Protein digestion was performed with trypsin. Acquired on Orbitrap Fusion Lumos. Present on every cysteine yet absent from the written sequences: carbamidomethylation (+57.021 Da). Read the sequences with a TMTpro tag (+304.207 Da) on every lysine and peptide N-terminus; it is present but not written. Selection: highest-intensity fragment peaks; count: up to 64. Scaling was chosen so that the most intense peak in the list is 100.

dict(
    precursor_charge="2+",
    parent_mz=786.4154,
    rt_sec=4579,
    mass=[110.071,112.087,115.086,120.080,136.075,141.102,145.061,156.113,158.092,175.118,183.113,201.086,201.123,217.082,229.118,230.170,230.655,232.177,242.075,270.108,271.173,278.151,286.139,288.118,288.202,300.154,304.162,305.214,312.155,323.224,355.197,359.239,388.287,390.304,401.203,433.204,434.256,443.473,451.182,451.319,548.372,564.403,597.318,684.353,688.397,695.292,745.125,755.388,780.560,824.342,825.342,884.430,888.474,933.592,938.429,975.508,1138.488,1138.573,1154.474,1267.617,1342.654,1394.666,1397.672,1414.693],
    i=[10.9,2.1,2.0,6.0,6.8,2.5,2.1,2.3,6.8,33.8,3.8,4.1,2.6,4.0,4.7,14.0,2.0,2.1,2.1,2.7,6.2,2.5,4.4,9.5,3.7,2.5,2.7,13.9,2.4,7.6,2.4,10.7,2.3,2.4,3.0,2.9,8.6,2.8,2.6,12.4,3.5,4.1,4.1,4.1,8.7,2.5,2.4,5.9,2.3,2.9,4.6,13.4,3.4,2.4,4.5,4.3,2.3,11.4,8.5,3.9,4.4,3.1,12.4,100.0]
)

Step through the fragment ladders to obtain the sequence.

Precursor neutral mass is 1570.816 Da (m/z 786.4154, charge state 2+).

y series from the C-terminal end, starting value H2O + H+ (19.018):
y1 175.118: +156.100 = R
y2 288.202: +113.084 = L/I
y3 359.239: +71.037 = A
y? 688.397: +329.158 = an unresolved gap
y? 888.474: +200.077 = maybe A + E; order not shown
y? 975.508: +87.034 = S
y? 1138.573: +163.065 = Y
Last y ion to whole peptide (MH+): 433.25 = E with the terminal +304.21

b-ion ladder, read starting at the N-terminus, from a single proton (1.007):
b1 434.256: +433.249 = E with the terminal +304.21
b2 597.318: +163.062 = Y
b3 684.353: +87.035 = S
b4 755.388: +71.035 = A
b5 884.430: +129.042 = E

These singly charged ions give only part of the sequence: EYSAE[gap 329.158]ALR. L is written for L/I.

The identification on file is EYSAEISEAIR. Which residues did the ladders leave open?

Gap 329.158 -> ISE (329.159)
The peptide's calculated mass is 1570.816 Da.

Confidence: almost certain, 99%
Annotation: 112.087 is imm. R-17, 136.075 is imm. Y, 158.092 is y1-17, 175.118 is y1, 270.108 is internal SAE-18, 271.173 is y2-17, 288.118 is internal SAE, 288.202 is y2, 305.214 is whole tag, 359.239 is y3, 401.203 is internal SAEI, 434.256 is b1, 451.182 is internal YSAE, 597.318 is b2, 684.353 is b3, 688.397 is y6, 755.388 is b4, 884.430 is b5, 888.474 is y8, 975.508 is y9, 1138.573 is y10